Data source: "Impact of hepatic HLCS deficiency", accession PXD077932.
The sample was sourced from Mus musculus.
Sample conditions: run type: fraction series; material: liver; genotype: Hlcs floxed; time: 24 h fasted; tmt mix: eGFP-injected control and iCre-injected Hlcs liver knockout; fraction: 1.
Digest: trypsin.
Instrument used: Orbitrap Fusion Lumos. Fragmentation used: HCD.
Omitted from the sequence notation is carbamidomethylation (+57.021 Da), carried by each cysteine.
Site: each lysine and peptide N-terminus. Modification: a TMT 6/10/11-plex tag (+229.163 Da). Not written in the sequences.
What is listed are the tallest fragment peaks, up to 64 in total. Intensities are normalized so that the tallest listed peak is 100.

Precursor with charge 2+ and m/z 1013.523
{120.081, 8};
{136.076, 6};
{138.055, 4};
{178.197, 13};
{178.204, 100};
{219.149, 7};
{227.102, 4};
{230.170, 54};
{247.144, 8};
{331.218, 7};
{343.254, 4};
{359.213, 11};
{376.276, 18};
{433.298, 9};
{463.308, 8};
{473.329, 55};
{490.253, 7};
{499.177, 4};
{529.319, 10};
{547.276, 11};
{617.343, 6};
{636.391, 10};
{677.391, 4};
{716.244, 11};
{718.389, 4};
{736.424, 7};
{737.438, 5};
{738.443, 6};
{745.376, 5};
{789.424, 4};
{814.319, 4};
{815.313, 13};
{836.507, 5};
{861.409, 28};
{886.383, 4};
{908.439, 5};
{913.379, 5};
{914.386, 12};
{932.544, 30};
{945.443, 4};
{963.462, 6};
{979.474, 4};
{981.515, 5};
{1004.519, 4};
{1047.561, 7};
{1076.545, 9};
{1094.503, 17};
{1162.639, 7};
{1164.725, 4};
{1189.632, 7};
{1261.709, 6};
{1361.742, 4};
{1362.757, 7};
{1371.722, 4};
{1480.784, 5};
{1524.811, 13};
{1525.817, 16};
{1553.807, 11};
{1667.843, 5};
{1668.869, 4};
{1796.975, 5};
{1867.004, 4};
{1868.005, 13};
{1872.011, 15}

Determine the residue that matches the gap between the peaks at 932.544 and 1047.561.
Spacing 115.017 -> aspartate (D), residue mass 115.027.

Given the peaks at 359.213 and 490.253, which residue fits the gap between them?
gap=131.040; residue=methionine (M); residue mass=131.040

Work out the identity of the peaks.
y1 +K (376.276); y2 +S (463.308); y4 +CL (736.424); y6 +PV (932.544); y7 +D (1047.561); y13 (1667.843); b1 +E (359.213); b2 +M (490.253); b3 +G (547.276); b5 +PT (745.376); b6 +Y (908.439); b7 +A (979.474); b8 +D (1094.503); a1 (331.218); p-H2O++ (1004.519); Y immonium (136.076); tag ion (230.170)

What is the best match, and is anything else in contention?
EMGPTYADPVCLSK
Reliability: firm
Other contenders: n/a

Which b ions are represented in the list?
b1, b2, b3, b5, b6, b7 and b8.

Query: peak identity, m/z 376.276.
Peak m/z 376.276 -> y1: the last residue (K), charge 1+.

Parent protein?
Ceruloplasmin (Cp, Q61147), residues 519 to 532.

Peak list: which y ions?
y1, y2, y4, y6, y7 and y13.